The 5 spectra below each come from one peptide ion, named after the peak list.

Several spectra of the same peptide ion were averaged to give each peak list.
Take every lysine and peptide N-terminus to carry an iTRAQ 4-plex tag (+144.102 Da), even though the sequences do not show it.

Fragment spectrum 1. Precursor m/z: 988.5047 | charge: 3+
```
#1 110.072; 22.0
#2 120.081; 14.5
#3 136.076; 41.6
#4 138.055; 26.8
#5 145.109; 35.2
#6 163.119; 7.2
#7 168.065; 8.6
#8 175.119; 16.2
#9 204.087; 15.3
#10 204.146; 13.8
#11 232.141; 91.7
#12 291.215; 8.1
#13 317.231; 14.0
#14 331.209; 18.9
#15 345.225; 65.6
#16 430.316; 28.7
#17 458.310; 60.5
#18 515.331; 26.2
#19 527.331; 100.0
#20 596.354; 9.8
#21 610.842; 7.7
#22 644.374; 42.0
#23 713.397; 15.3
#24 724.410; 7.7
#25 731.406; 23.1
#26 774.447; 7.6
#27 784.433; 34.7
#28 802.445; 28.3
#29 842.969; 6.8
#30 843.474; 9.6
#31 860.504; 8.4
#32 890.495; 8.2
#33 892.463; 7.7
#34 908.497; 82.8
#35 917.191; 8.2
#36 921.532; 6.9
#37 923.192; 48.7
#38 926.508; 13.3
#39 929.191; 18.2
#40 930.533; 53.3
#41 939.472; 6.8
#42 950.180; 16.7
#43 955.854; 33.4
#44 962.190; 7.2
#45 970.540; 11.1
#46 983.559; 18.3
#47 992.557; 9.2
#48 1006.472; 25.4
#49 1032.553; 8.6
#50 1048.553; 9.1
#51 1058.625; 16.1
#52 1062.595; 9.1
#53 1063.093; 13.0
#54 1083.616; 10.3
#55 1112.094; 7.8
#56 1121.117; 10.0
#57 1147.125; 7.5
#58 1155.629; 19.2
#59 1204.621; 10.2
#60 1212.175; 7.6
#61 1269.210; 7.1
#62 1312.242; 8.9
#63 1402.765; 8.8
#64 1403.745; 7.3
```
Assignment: SLLGESAPALHLNKGT(ph)PSQS(ph)PVVGR (0.98)
Mods: phosphorylation on T16 and phosphorylation on S20; Protein: Arf-GAP domain and FG repeat-containing protein 1 (Agfg1, Q8K2K6); Location: 162-186
Identified fragments:
```
#1 110.072; 22.0 "H immonium"
#2 120.081; 14.5 "n/a"
#3 136.076; 41.6 "n/a"
#4 138.055; 26.8 "n/a"
#5 145.109; 35.2 "tag ion"
#6 163.119; 7.2 "n/a"
#7 168.065; 8.6 "n/a"
#8 175.119; 16.2 "y1"
#9 204.087; 15.3 "n/a"
#10 204.146; 13.8 "a1"
#11 232.141; 91.7 "b1"
#12 291.215; 8.1 "n/a"
#13 317.231; 14.0 "a2"
#14 331.209; 18.9 "y3"
#15 345.225; 65.6 "b2"
#16 430.316; 28.7 "a3"
#17 458.310; 60.5 "b3"
#18 515.331; 26.2 "b4"
#19 527.331; 100.0 "y5"
#20 596.354; 9.8 "y6-H3PO4"
#21 610.842; 7.7 "b11²⁺"
#22 644.374; 42.0 "b5"
#23 713.397; 15.3 "b6-H2O"
#24 724.410; 7.7 "b13²⁺"
#25 731.406; 23.1 "b6"
#26 774.447; 7.6 "a7"
#27 784.433; 34.7 "b7-H2O"
#28 802.445; 28.3 "b7"
#29 842.969; 6.8 "n/a"
#30 843.474; 9.6 "n/a"
#31 860.504; 8.4 "b14²⁺"
#32 890.495; 8.2 "n/a"
#33 892.463; 7.7 "n/a"
#34 908.497; 82.8 "y9-H3PO4"
#35 917.191; 8.2 "n/a"
#36 921.532; 6.9 "n/a"
#37 923.192; 48.7 "n/a"
#38 926.508; 13.3 "n/a"
#39 929.191; 18.2 "n/a"
#40 930.533; 53.3 "b16-H3PO4²⁺"
#41 939.472; 6.8 "n/a"
#42 950.180; 16.7 "n/a"
#43 955.854; 33.4 "prec-H3PO4³⁺"
#44 962.190; 7.2 "n/a"
#45 970.540; 11.1 "b9"
#46 983.559; 18.3 "n/a"
#47 992.557; 9.2 "n/a"
#48 1006.472; 25.4 "y9"
#49 1032.553; 8.6 "y18-H3PO4²⁺"
#50 1048.553; 9.1 "n/a"
#51 1058.625; 16.1 "n/a"
#52 1062.595; 9.1 "n/a"
#53 1063.093; 13.0 "n/a"
#54 1083.616; 10.3 "b10"
#55 1112.094; 7.8 "n/a"
#56 1121.117; 10.0 "n/a"
#57 1147.125; 7.5 "n/a"
#58 1155.629; 19.2 "n/a"
#59 1204.621; 10.2 "y22-H3PO4²⁺"
#60 1212.175; 7.6 "n/a"
#61 1269.210; 7.1 "n/a"
#62 1312.242; 8.9 "n/a"
#63 1402.765; 8.8 "n/a"
#64 1403.745; 7.3 "n/a"
```

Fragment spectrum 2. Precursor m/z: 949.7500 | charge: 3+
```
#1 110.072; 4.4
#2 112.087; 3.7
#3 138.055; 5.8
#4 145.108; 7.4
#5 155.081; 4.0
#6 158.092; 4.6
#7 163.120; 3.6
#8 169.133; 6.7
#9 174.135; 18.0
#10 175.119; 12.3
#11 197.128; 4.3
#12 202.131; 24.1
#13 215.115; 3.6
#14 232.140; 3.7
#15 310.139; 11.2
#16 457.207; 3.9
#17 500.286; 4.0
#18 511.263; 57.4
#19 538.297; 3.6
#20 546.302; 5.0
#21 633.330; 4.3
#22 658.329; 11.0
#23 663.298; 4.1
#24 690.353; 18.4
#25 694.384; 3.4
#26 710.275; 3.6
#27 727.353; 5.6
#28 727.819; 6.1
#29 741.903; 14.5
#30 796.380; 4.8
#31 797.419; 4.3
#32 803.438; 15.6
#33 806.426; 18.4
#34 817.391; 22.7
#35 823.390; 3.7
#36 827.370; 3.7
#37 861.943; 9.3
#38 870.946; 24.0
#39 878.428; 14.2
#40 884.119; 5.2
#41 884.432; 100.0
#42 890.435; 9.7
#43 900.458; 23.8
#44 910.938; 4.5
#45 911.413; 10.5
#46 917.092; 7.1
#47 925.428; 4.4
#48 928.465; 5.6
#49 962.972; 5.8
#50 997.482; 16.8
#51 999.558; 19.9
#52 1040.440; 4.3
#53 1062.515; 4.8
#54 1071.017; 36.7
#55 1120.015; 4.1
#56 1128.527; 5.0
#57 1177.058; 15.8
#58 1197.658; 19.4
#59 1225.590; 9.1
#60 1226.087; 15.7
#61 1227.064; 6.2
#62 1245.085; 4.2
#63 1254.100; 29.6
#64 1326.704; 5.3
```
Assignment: GPPDFS(ph)S(ph)DEEREPTPVLGSGASVGR (0.98)
Mods: phosphorylation on S6 and phosphorylation on S7; Protein: Lamina-associated polypeptide 2, isoforms alpha/zeta (Tmpo, Q61033); Location: 61-85
Identified fragments:
```
#1 110.072; 4.4 "n/a"
#2 112.087; 3.7 "R-NH3 immonium"
#3 138.055; 5.8 "n/a"
#4 145.108; 7.4 "tag ion"
#5 155.081; 4.0 "n/a"
#6 158.092; 4.6 "y1-NH3"
#7 163.120; 3.6 "n/a"
#8 169.133; 6.7 "internal PV-CO"
#9 174.135; 18.0 "a1"
#10 175.119; 12.3 "y1"
#11 197.128; 4.3 "internal PV"
#12 202.131; 24.1 "b1"
#13 215.115; 3.6 "y2-NH3"
#14 232.140; 3.7 "y2"
#15 310.139; 11.2 "internal PPD"
#16 457.207; 3.9 "internal PPDF"
#17 500.286; 4.0 "y11²⁺"
#18 511.263; 57.4 "b4"
#19 538.297; 3.6 "n/a"
#20 546.302; 5.0 "y6"
#21 633.330; 4.3 "y7"
#22 658.329; 11.0 "b5"
#23 663.298; 4.1 "n/a"
#24 690.353; 18.4 "y8"
#25 694.384; 3.4 "n/a"
#26 710.275; 3.6 "n/a"
#27 727.353; 5.6 "b6-H3PO4"
#28 727.819; 6.1 "n/a"
#29 741.903; 14.5 "y15²⁺"
#30 796.380; 4.8 "n/a"
#31 797.419; 4.3 "y16-H2O²⁺"
#32 803.438; 15.6 "y9"
#33 806.426; 18.4 "y16²⁺"
#34 817.391; 22.7 "n/a"
#35 823.390; 3.7 "n/a"
#36 827.370; 3.7 "n/a"
#37 861.943; 9.3 "y17-H2O²⁺"
#38 870.946; 24.0 "y17²⁺"
#39 878.428; 14.2 "n/a"
#40 884.119; 5.2 "n/a"
#41 884.432; 100.0 "n/a"
#42 890.435; 9.7 "n/a"
#43 900.458; 23.8 "n/a"
#44 910.938; 4.5 "n/a"
#45 911.413; 10.5 "n/a"
#46 917.092; 7.1 "prec-H3PO4³⁺"
#47 925.428; 4.4 "n/a"
#48 928.465; 5.6 "y18²⁺"
#49 962.972; 5.8 "y19-H3PO4²⁺"
#50 997.482; 16.8 "n/a"
#51 999.558; 19.9 "y11"
#52 1040.440; 4.3 "n/a"
#53 1062.515; 4.8 "n/a"
#54 1071.017; 36.7 "n/a"
#55 1120.015; 4.1 "y21-H3PO4²⁺"
#56 1128.527; 5.0 "n/a"
#57 1177.058; 15.8 "n/a"
#58 1197.658; 19.4 "y13"
#59 1225.590; 9.1 "n/a"
#60 1226.087; 15.7 "n/a"
#61 1227.064; 6.2 "n/a"
#62 1245.085; 4.2 "n/a"
#63 1254.100; 29.6 "n/a"
#64 1326.704; 5.3 "y14"
```

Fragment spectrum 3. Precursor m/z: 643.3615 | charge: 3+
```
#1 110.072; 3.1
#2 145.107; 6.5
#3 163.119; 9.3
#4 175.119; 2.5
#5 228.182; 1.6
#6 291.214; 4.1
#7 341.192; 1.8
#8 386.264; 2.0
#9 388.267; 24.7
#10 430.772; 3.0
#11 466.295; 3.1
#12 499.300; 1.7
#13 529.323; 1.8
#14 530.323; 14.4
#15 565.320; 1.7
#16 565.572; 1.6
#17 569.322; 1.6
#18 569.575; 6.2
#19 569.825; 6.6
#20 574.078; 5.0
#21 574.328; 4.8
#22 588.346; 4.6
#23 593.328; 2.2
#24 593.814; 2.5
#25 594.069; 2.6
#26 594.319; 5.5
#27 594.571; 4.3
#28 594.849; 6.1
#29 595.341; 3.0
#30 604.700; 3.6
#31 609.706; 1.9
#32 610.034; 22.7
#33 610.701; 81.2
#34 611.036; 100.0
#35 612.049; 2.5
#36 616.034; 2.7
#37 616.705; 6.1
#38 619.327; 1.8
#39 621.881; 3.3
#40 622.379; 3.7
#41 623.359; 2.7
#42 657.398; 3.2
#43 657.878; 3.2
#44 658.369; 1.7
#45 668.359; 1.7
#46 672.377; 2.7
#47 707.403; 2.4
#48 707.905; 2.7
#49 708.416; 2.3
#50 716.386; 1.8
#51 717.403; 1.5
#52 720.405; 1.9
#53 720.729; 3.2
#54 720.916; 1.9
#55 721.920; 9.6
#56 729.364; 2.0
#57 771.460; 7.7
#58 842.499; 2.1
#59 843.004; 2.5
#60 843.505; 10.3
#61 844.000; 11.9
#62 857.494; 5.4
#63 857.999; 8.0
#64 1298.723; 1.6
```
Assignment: KVS(ph)ADGAAKAEPK (0.99)
Mods: phosphorylation on S3; Protein: Non-histone chromosomal protein HMG-14 (Hmgn1, P18608); Location: 5-17
Identified fragments:
```
#1 110.072; 3.1 "n/a"
#2 145.107; 6.5 "tag ion"
#3 163.119; 9.3 "n/a"
#4 175.119; 2.5 "n/a"
#5 228.182; 1.6 "n/a"
#6 291.214; 4.1 "y1"
#7 341.192; 1.8 "n/a"
#8 386.264; 2.0 "n/a"
#9 388.267; 24.7 "y2"
#10 430.772; 3.0 "y5²⁺"
#11 466.295; 3.1 "y6²⁺"
#12 499.300; 1.7 "y3-H2O"
#13 529.323; 1.8 "n/a"
#14 530.323; 14.4 "y8²⁺"
#15 565.320; 1.7 "n/a"
#16 565.572; 1.6 "n/a"
#17 569.322; 1.6 "n/a"
#18 569.575; 6.2 "n/a"
#19 569.825; 6.6 "n/a"
#20 574.078; 5.0 "n/a"
#21 574.328; 4.8 "n/a"
#22 588.346; 4.6 "y4"
#23 593.328; 2.2 "n/a"
#24 593.814; 2.5 "n/a"
#25 594.069; 2.6 "n/a"
#26 594.319; 5.5 "n/a"
#27 594.571; 4.3 "n/a"
#28 594.849; 6.1 "n/a"
#29 595.341; 3.0 "n/a"
#30 604.700; 3.6 "n/a"
#31 609.706; 1.9 "n/a"
#32 610.034; 22.7 "n/a"
#33 610.701; 81.2 "prec-H3PO4³⁺"
#34 611.036; 100.0 "prec-H3PO4³⁺+i"
#35 612.049; 2.5 "n/a"
#36 616.034; 2.7 "n/a"
#37 616.705; 6.1 "n/a"
#38 619.327; 1.8 "n/a"
#39 621.881; 3.3 "b9-H3PO4²⁺"
#40 622.379; 3.7 "b9-H3PO4²⁺+i"
#41 623.359; 2.7 "y10²⁺"
#42 657.398; 3.2 "b10-H3PO4²⁺"
#43 657.878; 3.2 "n/a"
#44 658.369; 1.7 "n/a"
#45 668.359; 1.7 "n/a"
#46 672.377; 2.7 "n/a"
#47 707.403; 2.4 "y12-H3PO4²⁺"
#48 707.905; 2.7 "y12-H3PO4²⁺+i"
#49 708.416; 2.3 "y12-H3PO4²⁺+2i"
#50 716.386; 1.8 "n/a"
#51 717.403; 1.5 "n/a"
#52 720.405; 1.9 "n/a"
#53 720.729; 3.2 "n/a"
#54 720.916; 1.9 "n/a"
#55 721.920; 9.6 "b11-H3PO4²⁺"
#56 729.364; 2.0 "n/a"
#57 771.460; 7.7 "b5-H3PO4"
#58 842.499; 2.1 "n/a"
#59 843.004; 2.5 "n/a"
#60 843.505; 10.3 "n/a"
#61 844.000; 11.9 "n/a"
#62 857.494; 5.4 "n/a"
#63 857.999; 8.0 "n/a"
#64 1298.723; 1.6 "n/a"
```

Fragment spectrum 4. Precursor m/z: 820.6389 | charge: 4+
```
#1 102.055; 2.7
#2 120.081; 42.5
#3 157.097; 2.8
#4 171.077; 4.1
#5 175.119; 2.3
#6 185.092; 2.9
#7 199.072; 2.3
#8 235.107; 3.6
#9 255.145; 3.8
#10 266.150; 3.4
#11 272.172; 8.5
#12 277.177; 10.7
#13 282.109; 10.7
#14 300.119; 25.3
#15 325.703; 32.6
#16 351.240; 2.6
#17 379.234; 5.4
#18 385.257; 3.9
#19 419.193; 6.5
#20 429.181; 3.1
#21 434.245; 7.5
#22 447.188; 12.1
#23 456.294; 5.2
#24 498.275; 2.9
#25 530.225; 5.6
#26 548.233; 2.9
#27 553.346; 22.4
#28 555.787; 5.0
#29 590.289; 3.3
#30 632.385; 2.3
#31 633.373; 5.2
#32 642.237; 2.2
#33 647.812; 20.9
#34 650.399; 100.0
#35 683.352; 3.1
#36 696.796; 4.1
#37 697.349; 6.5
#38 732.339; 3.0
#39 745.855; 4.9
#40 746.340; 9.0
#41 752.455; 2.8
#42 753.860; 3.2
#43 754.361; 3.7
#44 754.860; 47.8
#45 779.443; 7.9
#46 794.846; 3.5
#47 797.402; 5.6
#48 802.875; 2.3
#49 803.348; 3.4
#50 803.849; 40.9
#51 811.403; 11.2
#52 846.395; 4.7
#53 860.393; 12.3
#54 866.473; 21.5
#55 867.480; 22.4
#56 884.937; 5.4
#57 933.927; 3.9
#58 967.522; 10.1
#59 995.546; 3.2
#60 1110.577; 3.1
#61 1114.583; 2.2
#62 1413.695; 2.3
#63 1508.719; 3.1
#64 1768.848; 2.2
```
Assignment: KTSFDQDS(ph)DVDIFPSDFTSEPPALPR (0.99)
Mods: phosphorylation on S8; Protein: DNA topoisomerase 2-beta (Top2b, Q64511); Location: 1561-1586
Identified fragments:
```
#1 102.055; 2.7 "E immonium"
#2 120.081; 42.5 "F immonium"
#3 157.097; 2.8 "internal PS-CO"
#4 171.077; 4.1 "n/a"
#5 175.119; 2.3 "y1"
#6 185.092; 2.9 "internal PS"
#7 199.072; 2.3 "n/a"
#8 235.107; 3.6 "internal SF"
#9 255.145; 3.8 "y2-NH3"
#10 266.150; 3.4 "internal PPA"
#11 272.172; 8.5 "y2"
#12 277.177; 10.7 "y5²⁺"
#13 282.109; 10.7 "internal PSD-H2O"
#14 300.119; 25.3 "internal PSD"
#15 325.703; 32.6 "y6²⁺"
#16 351.240; 2.6 "n/a"
#17 379.234; 5.4 "internal PPAL"
#18 385.257; 3.9 "y3"
#19 419.193; 6.5 "n/a"
#20 429.181; 3.1 "n/a"
#21 434.245; 7.5 "b5²⁺"
#22 447.188; 12.1 "internal FPSD"
#23 456.294; 5.2 "y4"
#24 498.275; 2.9 "b6²⁺"
#25 530.225; 5.6 "n/a"
#26 548.233; 2.9 "internal PSDFT"
#27 553.346; 22.4 "y5"
#28 555.787; 5.0 "b7²⁺"
#29 590.289; 3.3 "n/a"
#30 632.385; 2.3 "n/a"
#31 633.373; 5.2 "y6-NH3"
#32 642.237; 2.2 "n/a"
#33 647.812; 20.9 "b9-H3PO4²⁺"
#34 650.399; 100.0 "y6"
#35 683.352; 3.1 "n/a"
#36 696.796; 4.1 "b9²⁺"
#37 697.349; 6.5 "b10-H3PO4²⁺"
#38 732.339; 3.0 "n/a"
#39 745.855; 4.9 "n/a"
#40 746.340; 9.0 "b10²⁺"
#41 752.455; 2.8 "b4"
#42 753.860; 3.2 "n/a"
#43 754.361; 3.7 "n/a"
#44 754.860; 47.8 "b11-H3PO4²⁺"
#45 779.443; 7.9 "y7"
#46 794.846; 3.5 "b11-H2O²⁺"
#47 797.402; 5.6 "n/a"
#48 802.875; 2.3 "n/a"
#49 803.348; 3.4 "n/a"
#50 803.849; 40.9 "b11²⁺"
#51 811.403; 11.2 "b12-H3PO4²⁺"
#52 846.395; 4.7 "n/a"
#53 860.393; 12.3 "b12²⁺"
#54 866.473; 21.5 "y8"
#55 867.480; 22.4 "b5"
#56 884.937; 5.4 "b13-H3PO4²⁺"
#57 933.927; 3.9 "b13²⁺"
#58 967.522; 10.1 "y9"
#59 995.546; 3.2 "b6"
#60 1110.577; 3.1 "b7"
#61 1114.583; 2.2 "y10"
#62 1413.695; 2.3 "y13"
#63 1508.719; 3.1 "b11-H3PO4"
#64 1768.848; 2.2 "n/a"
```

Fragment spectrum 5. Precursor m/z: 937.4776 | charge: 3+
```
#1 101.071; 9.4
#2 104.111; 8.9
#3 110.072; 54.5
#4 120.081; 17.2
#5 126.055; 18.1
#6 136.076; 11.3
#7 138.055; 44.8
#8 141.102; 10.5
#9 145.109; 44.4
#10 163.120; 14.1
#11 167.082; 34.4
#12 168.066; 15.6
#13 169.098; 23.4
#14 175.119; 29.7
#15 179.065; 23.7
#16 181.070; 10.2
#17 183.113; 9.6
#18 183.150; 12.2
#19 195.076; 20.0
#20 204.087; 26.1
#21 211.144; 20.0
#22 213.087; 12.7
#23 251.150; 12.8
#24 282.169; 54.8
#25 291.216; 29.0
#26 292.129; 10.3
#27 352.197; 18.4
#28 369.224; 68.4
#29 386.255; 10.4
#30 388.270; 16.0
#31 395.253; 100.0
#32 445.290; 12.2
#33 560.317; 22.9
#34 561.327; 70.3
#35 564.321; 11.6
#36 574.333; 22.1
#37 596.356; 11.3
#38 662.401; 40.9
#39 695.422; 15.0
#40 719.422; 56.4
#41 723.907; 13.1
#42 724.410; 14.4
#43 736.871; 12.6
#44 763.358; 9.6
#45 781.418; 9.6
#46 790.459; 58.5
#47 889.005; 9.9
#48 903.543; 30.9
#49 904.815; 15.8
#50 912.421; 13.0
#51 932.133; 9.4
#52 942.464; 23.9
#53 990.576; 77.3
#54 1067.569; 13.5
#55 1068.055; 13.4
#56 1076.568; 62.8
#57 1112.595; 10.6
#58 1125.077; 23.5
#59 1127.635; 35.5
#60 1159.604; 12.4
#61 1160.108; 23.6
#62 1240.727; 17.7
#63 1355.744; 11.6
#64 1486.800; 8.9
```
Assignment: HLPS(ph)PPLTQEMDLHSIAGPPVPPR (0.99)
Mods: phosphorylation on S4; Protein: Son of sevenless homolog 1 (Sos1, Q62245); Location: 1258-1281
Identified fragments:
```
#1 101.071; 9.4 "Q immonium"
#2 104.111; 8.9 "n/a"
#3 110.072; 54.5 "H immonium"
#4 120.081; 17.2 "n/a"
#5 126.055; 18.1 "n/a"
#6 136.076; 11.3 "n/a"
#7 138.055; 44.8 "n/a"
#8 141.102; 10.5 "n/a"
#9 145.109; 44.4 "tag ion"
#10 163.120; 14.1 "n/a"
#11 167.082; 34.4 "n/a"
#12 168.066; 15.6 "n/a"
#13 169.098; 23.4 "n/a"
#14 175.119; 29.7 "y1"
#15 179.065; 23.7 "n/a"
#16 181.070; 10.2 "n/a"
#17 183.113; 9.6 "n/a"
#18 183.150; 12.2 "internal LP-CO"
#19 195.076; 20.0 "n/a"
#20 204.087; 26.1 "n/a"
#21 211.144; 20.0 "internal LP"
#22 213.087; 12.7 "n/a"
#23 251.150; 12.8 "internal LH"
#24 282.169; 54.8 "b1"
#25 291.216; 29.0 "n/a"
#26 292.129; 10.3 "n/a"
#27 352.197; 18.4 "y3-NH3"
#28 369.224; 68.4 "y3"
#29 386.255; 10.4 "n/a"
#30 388.270; 16.0 "n/a"
#31 395.253; 100.0 "b2"
#32 445.290; 12.2 "n/a"
#33 560.317; 22.9 "n/a"
#34 561.327; 70.3 "b4-H3PO4"
#35 564.321; 11.6 "y11²⁺"
#36 574.333; 22.1 "n/a"
#37 596.356; 11.3 "n/a"
#38 662.401; 40.9 "y6"
#39 695.422; 15.0 "n/a"
#40 719.422; 56.4 "y7"
#41 723.907; 13.1 "n/a"
#42 724.410; 14.4 "n/a"
#43 736.871; 12.6 "b12-H3PO4²⁺"
#44 763.358; 9.6 "n/a"
#45 781.418; 9.6 "n/a"
#46 790.459; 58.5 "y8"
#47 889.005; 9.9 "n/a"
#48 903.543; 30.9 "y9"
#49 904.815; 15.8 "prec-H3PO4³⁺"
#50 912.421; 13.0 "n/a"
#51 932.133; 9.4 "n/a"
#52 942.464; 23.9 "n/a"
#53 990.576; 77.3 "y10"
#54 1067.569; 13.5 "n/a"
#55 1068.055; 13.4 "y20-NH3²⁺"
#56 1076.568; 62.8 "y20²⁺"
#57 1112.595; 10.6 "n/a"
#58 1125.077; 23.5 "n/a"
#59 1127.635; 35.5 "y11"
#60 1159.604; 12.4 "y22-H3PO4²⁺"
#61 1160.108; 23.6 "y22-H3PO4²⁺+i"
#62 1240.727; 17.7 "y12"
#63 1355.744; 11.6 "y13"
#64 1486.800; 8.9 "y14"
```

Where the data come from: Organism of origin: Mus musculus. Fragmentation type: HCD.